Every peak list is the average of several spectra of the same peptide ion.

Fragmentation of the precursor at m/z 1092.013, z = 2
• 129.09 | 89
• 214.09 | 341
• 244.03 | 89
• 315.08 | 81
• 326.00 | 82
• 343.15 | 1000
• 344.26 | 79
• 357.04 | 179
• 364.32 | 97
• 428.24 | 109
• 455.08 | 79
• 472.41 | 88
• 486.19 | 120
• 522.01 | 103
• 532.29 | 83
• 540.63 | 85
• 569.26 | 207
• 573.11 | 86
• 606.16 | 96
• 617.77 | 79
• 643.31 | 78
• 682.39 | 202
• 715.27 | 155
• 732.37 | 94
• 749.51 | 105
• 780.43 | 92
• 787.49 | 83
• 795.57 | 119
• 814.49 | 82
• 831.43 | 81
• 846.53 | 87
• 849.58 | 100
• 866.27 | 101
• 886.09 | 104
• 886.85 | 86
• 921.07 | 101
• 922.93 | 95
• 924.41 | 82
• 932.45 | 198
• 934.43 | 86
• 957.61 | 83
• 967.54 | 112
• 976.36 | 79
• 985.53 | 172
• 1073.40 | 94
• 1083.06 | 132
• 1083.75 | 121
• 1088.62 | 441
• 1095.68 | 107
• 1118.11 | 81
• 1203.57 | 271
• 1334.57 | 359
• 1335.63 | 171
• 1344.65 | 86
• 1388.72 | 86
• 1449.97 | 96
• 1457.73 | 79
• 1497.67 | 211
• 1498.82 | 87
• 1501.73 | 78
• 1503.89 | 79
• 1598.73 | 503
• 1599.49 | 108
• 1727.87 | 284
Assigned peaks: 569.26 (y(5)), 682.39 (y(6)), 795.57 (y(7)), 932.45 (y(8)), 1088.62 (y(10)), 1203.57 (y(11)), 1334.57 (y(12)), 1497.67 (y(13)), 749.51 (y(13) 2+), 1598.73 (y(14)), 1727.87 (y(15)), 921.07 (y(16) 2+), 985.53 (y(17) 2+), 214.09 (b(2)), 343.15 (b(3)), 1388.72 (b(12)), 1501.73 (b(13)), 129.09 (y(1)-H2O), 976.36 (y(17)-H2O 2+), 326.00 (b(3)-NH3), 831.43 (b(7)-H2O), 315.08 (a(3)), 428.24 (a(4)), 1083.06 (prec-H2O 2+), 1335.63 (y(12) M+1), 1498.82 (y(13) M+1)
Likeliest peptide: VNEIETYMDGVHLIC(mmts)TTAK (secure, 99%)
Modifications: methylthio (MMTS) blocking on C15; Molecular formula: C93H151N23O31S3; Explained intensity: 61%; Bonds covered: 12 of 18; Organism: Escherichia coli; Order taken from the database: V1-N2, G10-V11, C15-K19

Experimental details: The sample was sourced from Escherichia coli. Fragmentation type: HCD. Low-resolution MS/MS; allow 0.5 m/z on fragment masses.